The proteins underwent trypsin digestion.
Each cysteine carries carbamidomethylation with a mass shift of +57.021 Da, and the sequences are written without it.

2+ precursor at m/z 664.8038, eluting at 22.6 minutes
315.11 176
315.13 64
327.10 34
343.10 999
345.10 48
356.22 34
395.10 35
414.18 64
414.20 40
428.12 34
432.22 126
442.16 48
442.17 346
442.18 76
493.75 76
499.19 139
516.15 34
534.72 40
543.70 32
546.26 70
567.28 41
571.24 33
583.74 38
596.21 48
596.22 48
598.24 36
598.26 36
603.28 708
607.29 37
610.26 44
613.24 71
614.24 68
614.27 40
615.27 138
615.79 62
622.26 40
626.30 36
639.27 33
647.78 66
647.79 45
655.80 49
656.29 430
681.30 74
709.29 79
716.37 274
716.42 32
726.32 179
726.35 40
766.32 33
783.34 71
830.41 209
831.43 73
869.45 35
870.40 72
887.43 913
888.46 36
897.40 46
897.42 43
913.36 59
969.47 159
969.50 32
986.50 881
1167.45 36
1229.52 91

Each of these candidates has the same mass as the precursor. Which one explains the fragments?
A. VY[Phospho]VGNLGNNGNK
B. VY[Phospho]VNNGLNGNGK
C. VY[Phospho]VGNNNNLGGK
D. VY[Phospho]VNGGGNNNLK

Answer: A

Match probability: 99%
Fragment annotation:
- a2, 315.11
- b2, 343.10
- a3, 414.18
- y4, 432.22
- b3, 442.17
- y10^2+, 493.75
- b4, 499.19
- y5, 546.26
- b5-17, 596.21
- y6, 603.28
- b5, 613.24
- y11^2+, 615.27
- precursor-18^2+, 655.80
- precursor-17^2+, 656.29
- b6-17, 709.29
- y7, 716.37
- b6, 726.32
- b7-17, 766.32
- b7, 783.34
- y8, 830.41
- y9-17, 870.40
- y9, 887.43
- b8, 897.40
- y10-17, 969.47
- y10, 986.50
- y11, 1229.52